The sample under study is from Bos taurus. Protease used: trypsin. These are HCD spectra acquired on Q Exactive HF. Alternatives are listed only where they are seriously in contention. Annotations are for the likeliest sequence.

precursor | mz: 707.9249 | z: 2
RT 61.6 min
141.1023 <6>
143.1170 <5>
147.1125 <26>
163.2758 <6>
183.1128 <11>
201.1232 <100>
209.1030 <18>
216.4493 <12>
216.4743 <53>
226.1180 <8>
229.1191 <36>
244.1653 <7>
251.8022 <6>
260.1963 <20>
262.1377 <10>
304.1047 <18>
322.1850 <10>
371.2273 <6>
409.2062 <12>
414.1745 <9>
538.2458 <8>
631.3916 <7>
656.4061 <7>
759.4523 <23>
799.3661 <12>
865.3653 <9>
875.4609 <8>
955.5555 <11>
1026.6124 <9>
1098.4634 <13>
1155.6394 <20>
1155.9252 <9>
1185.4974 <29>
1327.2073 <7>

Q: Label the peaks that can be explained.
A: y1+ 147.1125; y2+ 260.1963; y3-H2O+ 371.2273; b5+ 631.3916; y6+ 656.4061; b6+ 759.4523; b8+ 955.5555; b9+ 1026.6124; b10+ 1155.6394

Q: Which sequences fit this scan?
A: RTLLFQPVAELK
ID confidence: 0.99
Runners-up: none in contention

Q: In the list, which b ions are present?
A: b5, b6, b8, b9 and b10.

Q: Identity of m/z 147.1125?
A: m/z 147.1125 is labelled y1+, which refers to the last residue (K), charge 1+.

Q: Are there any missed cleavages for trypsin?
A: missed=1; after R1.